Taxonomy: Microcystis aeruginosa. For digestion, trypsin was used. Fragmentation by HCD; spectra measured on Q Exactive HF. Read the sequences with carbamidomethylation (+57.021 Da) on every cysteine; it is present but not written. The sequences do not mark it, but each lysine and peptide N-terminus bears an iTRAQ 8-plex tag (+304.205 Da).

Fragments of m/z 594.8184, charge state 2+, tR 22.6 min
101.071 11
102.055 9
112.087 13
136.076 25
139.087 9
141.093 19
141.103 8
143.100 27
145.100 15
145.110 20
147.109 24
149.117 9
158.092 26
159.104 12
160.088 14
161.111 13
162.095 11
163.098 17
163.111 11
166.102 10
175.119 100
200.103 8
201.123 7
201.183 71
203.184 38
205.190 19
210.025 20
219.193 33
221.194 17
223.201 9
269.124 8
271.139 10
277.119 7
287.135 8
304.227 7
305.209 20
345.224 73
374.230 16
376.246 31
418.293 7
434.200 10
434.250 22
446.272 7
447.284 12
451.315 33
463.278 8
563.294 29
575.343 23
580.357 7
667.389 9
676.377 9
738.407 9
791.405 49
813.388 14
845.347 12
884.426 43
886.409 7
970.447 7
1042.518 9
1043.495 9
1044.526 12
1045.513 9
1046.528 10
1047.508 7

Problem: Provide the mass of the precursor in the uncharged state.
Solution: By the relation M = (m/z − 1.00728) × 2, M is 1187.622 Da.

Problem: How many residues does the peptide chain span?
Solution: Residue count: 7.

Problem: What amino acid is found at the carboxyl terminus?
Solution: Residue: arginine (R).

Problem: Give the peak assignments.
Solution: 175.12 = y(1), 813.39 = y(6), 376.25 = b(1), 447.28 = b(2), 575.34 = b(3), 738.41 = b(4), 158.09 = y(1)-NH3, 287.14 = y(2)-NH3, 434.20 = y(3)-NH3, 101.07 = imm Q, 102.06 = imm E, 112.09 = imm R-NH3, 136.08 = imm Y, 305.21 = whole tag

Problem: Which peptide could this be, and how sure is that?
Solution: {"AAQYFER": "95%"}

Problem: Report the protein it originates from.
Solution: ATP synthase gamma chain (atpG, B0JWV2), residues 124 to 130.

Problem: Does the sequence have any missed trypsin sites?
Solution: Zero.